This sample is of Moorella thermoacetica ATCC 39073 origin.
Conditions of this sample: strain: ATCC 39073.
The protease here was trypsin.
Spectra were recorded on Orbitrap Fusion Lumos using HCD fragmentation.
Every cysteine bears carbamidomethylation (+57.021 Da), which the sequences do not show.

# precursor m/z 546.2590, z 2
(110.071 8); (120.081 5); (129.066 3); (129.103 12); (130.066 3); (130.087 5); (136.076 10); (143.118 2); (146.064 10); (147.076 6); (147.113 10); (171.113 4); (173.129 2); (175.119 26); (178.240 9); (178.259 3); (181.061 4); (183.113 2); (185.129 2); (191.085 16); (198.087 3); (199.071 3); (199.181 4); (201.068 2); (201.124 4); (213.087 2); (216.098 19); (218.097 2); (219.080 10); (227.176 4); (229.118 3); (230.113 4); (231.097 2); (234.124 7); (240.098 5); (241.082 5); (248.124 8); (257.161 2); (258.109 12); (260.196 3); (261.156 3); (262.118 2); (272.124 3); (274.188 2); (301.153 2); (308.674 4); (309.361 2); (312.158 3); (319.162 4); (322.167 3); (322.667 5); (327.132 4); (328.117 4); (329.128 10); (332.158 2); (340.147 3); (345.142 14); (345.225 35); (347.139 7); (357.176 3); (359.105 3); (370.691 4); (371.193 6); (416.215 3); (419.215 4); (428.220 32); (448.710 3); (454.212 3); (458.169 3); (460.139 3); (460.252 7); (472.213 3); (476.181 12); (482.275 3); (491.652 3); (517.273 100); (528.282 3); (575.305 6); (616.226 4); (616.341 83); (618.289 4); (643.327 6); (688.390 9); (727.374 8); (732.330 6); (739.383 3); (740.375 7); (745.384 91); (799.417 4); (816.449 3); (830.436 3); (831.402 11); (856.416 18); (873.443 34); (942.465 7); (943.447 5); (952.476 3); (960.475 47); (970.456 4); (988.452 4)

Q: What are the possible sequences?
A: MSQEVGDAVR, 90%

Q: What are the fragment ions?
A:
143.118	AV-CO internal
171.113	AV internal
175.119	y1
191.085	a2
198.087	SQ-H2O internal
201.068	b2-H2O
201.124	EV-CO internal
216.098	SQ internal
219.080	b2
229.118	EV internal
230.113	QE-CO internal
240.098	QE-H2O internal
257.161	y2-NH3
258.109	QE internal
272.124	VGD internal
274.188	y2
308.674	y6(2+)
327.132	SQE-H2O internal
329.128	b3-H2O
345.142	SQE internal
345.225	y3
347.139	b3
357.176	QEV internal
428.220	y8-H2O(2+)
458.169	b4-H2O
460.252	y4
476.181	b4
517.273	y5
616.341	y6
727.374	y7-H2O
745.384	y7
856.416	y8-NH3
873.443	y8
942.465	y9-H2O
943.447	y9-NH3
960.475	y9

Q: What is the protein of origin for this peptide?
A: Methyl-accepting chemotaxis sensory transducer (Moth_0740, Q2RKI1), residues 310 to 319; the same sequence is also encoded elsewhere (other genes: 1).

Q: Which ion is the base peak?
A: The ion y5 accounts for m/z 517.273: the last 5 residues (GDAVR), charge 1+.